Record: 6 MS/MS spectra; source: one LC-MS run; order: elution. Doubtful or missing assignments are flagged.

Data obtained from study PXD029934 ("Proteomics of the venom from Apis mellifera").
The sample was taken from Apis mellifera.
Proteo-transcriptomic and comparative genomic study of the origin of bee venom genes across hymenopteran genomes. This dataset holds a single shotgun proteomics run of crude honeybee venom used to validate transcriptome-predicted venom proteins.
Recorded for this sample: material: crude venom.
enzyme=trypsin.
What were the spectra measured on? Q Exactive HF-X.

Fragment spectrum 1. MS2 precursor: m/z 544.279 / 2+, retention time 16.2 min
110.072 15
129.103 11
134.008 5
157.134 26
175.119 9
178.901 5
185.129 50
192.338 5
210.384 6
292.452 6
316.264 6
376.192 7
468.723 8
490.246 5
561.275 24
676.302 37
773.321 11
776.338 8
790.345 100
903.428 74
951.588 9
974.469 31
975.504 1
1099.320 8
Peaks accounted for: 175.119 y1+, 376.192 y3+, 561.275 y5+, 676.302 y6+, 790.345 y7+, 903.428 y8+, 974.469 y9+, 185.129 b2+, 773.321 y7-NH3+, 157.134 a2+
Sequence: IALNN[Deamidated]NANSR (confidence 98%)
Modified residues: deamidation on N5
Formula: C43H74N16O17
Bond coverage: 7 of 9

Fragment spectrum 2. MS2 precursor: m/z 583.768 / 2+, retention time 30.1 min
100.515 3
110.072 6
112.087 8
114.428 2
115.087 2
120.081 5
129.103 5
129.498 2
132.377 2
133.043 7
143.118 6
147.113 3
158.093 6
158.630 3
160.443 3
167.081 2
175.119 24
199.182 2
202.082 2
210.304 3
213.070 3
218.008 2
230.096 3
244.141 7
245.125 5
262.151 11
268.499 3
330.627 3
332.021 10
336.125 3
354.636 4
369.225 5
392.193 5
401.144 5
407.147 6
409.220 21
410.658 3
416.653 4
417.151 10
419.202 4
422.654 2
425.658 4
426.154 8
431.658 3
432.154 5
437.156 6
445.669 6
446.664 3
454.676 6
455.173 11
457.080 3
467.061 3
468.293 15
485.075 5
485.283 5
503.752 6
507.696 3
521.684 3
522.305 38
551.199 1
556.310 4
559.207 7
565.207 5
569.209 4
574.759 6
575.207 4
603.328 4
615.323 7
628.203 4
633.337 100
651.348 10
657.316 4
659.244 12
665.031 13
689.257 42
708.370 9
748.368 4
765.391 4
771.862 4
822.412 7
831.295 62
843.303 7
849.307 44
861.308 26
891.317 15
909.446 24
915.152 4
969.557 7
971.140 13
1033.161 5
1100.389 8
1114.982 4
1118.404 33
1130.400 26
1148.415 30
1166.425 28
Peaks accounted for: 175.119 y1+, 262.151 y2+, 409.220 y3+, 522.305 y4+, 708.370 y5+, 822.412 y6+, 909.446 y7+, 503.752 y8++, 158.093 y1-NH3+, 244.141 y2-H2O+, 245.125 y2-NH3+, 392.193 y3-NH3+, 628.203 b5-NH3+, 133.043 a1+, 230.096 a2+, 574.759 p-H2O++, 112.087 Imm-R-NH3, 120.081 Imm-F
Sequence: C[Carbamidomethyl]PSNE[Carbamidomethyl]IFSR (confidence 50%) / [Carbamidomethyl]-C[Carbamidomethyl]PSNEIFSR (confidence 5%)
Too few site-determining ions to place the modification firmly.

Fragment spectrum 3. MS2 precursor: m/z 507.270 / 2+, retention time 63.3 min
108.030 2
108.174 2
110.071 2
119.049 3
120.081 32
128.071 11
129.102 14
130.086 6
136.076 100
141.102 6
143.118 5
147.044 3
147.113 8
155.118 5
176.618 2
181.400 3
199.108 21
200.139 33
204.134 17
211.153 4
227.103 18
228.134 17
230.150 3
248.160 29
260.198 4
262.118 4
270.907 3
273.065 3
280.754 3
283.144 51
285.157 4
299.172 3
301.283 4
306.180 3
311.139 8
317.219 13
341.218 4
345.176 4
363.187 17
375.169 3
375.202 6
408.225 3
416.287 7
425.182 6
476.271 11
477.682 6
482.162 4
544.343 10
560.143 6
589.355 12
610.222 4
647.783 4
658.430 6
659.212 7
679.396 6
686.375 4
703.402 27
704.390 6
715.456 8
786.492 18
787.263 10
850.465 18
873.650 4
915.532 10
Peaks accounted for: 147.113 y1+, 248.160 y2+, 363.187 y3+, 476.271 y4+, 589.355 y5+, 703.402 y6+, 850.465 y7+, 311.139 b2+, 425.182 b3+, 129.102 y1-H2O+, 130.086 y1-NH3+, 230.150 y2-H2O+, 345.176 y3-H2O+, 686.375 y6-NH3+, 283.144 a2+, 200.139 int. NL-CO, 228.134 int. NL, 262.118 int. FN, 341.218 int. NLI, 375.202 int. FNL, 120.081 Imm-F, 136.076 Imm-Y
Sequence: YFNLIDTK (confidence 99%)
Modified residues: none
Formula: C48H72N10O14
Bond coverage: 7 of 7

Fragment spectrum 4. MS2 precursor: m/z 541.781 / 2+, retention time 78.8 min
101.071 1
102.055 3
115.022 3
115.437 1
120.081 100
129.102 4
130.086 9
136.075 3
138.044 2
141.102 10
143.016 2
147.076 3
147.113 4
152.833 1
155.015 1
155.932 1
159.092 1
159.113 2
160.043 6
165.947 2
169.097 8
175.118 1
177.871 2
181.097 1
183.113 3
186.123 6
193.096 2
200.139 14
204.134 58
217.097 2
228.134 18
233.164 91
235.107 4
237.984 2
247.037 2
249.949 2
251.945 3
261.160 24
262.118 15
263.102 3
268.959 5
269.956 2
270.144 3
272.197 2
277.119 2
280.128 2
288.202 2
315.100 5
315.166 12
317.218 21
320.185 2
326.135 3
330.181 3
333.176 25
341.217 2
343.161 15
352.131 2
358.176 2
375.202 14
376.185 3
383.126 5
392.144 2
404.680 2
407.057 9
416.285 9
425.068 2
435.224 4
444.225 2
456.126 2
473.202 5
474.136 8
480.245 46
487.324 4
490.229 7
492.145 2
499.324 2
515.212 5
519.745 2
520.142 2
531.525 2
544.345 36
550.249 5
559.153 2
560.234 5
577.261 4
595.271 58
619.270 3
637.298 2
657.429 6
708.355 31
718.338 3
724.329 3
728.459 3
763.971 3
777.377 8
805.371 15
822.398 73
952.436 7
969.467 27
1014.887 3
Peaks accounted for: 147.113 y1+, 333.176 y2+, 480.245 y3+, 595.271 y4+, 708.355 y5+, 822.398 y6+, 969.467 y7+, 261.160 b2+, 375.202 b3+, 129.102 y1-H2O+, 130.086 y1-NH3+, 315.166 y2-H2O+, 577.261 y4-H2O+, 805.371 y6-NH3+, 952.436 y7-NH3+, 358.176 b3-NH3+, 233.164 a2+, 200.139 int. NI-CO, 228.134 int. NI, 235.107 int. DF-CO, 262.118 int. FN, 263.102 int. DF, 343.161 int. NID, 376.185 int. IDF, 490.229 int. FNID, 120.081 Imm-F
Sequence: LFNIDFE[Carbamidomethyl]K (confidence 70%)

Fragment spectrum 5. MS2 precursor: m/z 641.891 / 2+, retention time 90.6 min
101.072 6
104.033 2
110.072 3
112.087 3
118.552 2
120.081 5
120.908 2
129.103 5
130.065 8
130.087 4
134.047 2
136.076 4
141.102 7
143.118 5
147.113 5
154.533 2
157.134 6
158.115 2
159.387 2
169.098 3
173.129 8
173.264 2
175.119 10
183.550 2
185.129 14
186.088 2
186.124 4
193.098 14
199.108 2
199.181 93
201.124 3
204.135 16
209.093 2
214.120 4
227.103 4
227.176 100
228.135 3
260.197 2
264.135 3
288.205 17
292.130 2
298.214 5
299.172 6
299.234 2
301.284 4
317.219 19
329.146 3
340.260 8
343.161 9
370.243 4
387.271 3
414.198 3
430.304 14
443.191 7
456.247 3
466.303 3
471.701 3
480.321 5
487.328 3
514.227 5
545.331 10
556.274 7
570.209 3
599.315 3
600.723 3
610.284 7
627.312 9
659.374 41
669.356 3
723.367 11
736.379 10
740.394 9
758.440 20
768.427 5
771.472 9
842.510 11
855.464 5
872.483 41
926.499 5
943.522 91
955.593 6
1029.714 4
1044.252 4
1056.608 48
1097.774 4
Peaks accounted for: 204.135 y1+, 317.219 y2+, 430.304 y3+, 545.331 y4+, 659.374 y5+, 758.440 y6+, 872.483 y7+, 943.522 y8+, 1056.608 y9+, 227.176 b2+, 340.260 b3+, 186.124 y1-H2O+, 855.464 y7-NH3+, 926.499 y8-NH3+, 199.181 a2+, 157.134 int. IA-CO, 185.129 int. IA, 186.088 int. AN, 214.120 int. NV, 298.214 int. LIA, 299.172 int. IAN, 329.146 int. VND, 343.161 int. NDL, 443.191 int. NVND, 456.247 int. NDLI
Sequence: ILIANVNDLIK[Carbamidomethyl] (confidence 50%)

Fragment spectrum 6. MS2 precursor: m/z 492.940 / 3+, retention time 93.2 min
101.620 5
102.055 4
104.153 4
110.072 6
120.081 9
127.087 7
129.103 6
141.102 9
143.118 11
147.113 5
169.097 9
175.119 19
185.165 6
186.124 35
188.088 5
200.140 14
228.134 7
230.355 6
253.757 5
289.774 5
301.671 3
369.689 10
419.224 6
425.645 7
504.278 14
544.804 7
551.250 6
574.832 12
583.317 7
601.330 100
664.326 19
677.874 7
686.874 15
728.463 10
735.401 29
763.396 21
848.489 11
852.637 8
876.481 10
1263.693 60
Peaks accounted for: 175.119 y1+, 504.278 y4+, 601.330 y5+, 1263.693 y11+, 664.326 b6+, 763.396 b7+, 876.481 b8+, 583.317 y5-H2O+, 186.124 a2+, 735.401 a7+, 848.489 a8+, 102.055 Imm-E
Sequence: NVDTVLVLPSIER and a sodium ion in place of a proton (+21.982 Da), position not fixed by the fragments (confidence 90%)